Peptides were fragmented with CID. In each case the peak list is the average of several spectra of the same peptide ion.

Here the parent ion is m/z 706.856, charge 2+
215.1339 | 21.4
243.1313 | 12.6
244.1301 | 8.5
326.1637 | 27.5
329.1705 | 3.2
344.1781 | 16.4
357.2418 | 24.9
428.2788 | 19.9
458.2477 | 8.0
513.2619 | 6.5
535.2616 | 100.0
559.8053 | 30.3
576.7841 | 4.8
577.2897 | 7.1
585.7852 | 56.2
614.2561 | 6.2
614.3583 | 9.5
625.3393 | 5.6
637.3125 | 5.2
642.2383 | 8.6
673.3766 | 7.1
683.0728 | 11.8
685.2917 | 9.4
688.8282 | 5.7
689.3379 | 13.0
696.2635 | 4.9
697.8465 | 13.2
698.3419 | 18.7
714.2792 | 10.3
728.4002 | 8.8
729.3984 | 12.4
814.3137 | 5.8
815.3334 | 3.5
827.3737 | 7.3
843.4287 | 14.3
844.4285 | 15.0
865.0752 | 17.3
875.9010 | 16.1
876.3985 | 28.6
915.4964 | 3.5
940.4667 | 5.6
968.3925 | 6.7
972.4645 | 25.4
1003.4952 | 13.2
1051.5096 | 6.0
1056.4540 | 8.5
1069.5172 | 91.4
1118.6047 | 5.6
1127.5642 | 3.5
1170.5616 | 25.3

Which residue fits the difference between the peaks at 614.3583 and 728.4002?
A residue mass of 114.0429, that of asparagine (N), matches the observed gap of 114.0419.

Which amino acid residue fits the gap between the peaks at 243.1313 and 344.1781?
A difference of 101.0468 is observed; it matches threonine (T), residue mass 101.0477.

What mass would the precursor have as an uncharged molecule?
Mass (neutral) 1411.697 Da, computed as (m/z − 1.00728) × 2.

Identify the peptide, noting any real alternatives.
EITPEDNWAPLK
ID confidence: near certain

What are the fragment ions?
y9(2+) at 535.2616 | y9 at 1069.5172 | y10(2+) at 585.7852 | b3-18 at 326.1637 | y8 at 972.4645 | y10 at 1170.5616 | y3 at 357.2418 | a2 at 215.1339 | y4 at 428.2788 | prec-17(2+) at 698.3419 | b3 at 344.1781 | y7 iso1 at 844.4285 | y7 at 843.4287 | prec-18(2+) at 697.8465 | b2 at 243.1313 | y5 at 614.3583 | b6 at 685.2917 | y6 at 728.4002 | internal PEDNW at 642.2383 | b9 at 1056.4540 | b8-17 at 968.3925 | y9-18 at 1051.5096 | y10-18(2+) at 576.7841

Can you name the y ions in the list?
y3, y4, y5, y6, y7, y8, y9 and y10.

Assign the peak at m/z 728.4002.
m/z 728.4002 is identified as y6, representing the last 6 residues (NWAPLK), charge 1+.

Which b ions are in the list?
b2, b3, b6 and b9.